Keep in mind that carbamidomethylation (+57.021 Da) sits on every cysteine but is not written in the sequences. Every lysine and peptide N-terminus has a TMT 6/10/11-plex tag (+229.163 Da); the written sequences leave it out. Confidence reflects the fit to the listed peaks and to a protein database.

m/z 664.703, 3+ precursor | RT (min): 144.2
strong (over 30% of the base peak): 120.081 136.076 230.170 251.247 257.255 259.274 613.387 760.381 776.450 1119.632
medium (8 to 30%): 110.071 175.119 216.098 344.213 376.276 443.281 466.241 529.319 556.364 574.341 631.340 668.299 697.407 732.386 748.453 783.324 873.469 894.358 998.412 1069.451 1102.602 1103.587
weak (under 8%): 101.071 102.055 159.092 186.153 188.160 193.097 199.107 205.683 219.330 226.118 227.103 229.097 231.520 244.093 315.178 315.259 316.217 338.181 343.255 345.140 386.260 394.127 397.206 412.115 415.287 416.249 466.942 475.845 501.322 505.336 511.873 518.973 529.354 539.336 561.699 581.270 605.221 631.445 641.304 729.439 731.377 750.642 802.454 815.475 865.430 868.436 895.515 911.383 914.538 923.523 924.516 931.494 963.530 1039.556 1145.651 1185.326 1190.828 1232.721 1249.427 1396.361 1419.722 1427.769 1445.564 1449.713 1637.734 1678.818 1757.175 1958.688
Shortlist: {"WTNEIPEFDVKR": "98%"}
Chemical formula: C86[13C]8H144N20[15N]2O25
Matched intensity: 27%
Bond coverage: 6 of 11
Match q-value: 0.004
Peak labels:
  102.055 Imm-E
  120.081 Imm-F
  159.092 Imm-W
  175.119 y1
  230.170 intact tag
  416.249 b1
  631.340 b3
  631.445 y3
  729.439 y4-NH3
  732.386 a4
  760.381 b4
  873.469 b5
  1102.602 y7-NH3
  1119.632 y7
  1232.721 y8

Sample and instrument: The sample under study is from Mytilus galloprovincialis. Experimental condition: run type: fraction series; material: gills; mixed conditions: control, solvent control (acetone) and TDCPP 10 µg/L at 7 and 28 days; extract: high pH reversed-phase peptide fraction; fraction: fraction 5. The sample was digested using trypsin. Spectra were acquired on LTQ Orbitrap Elite.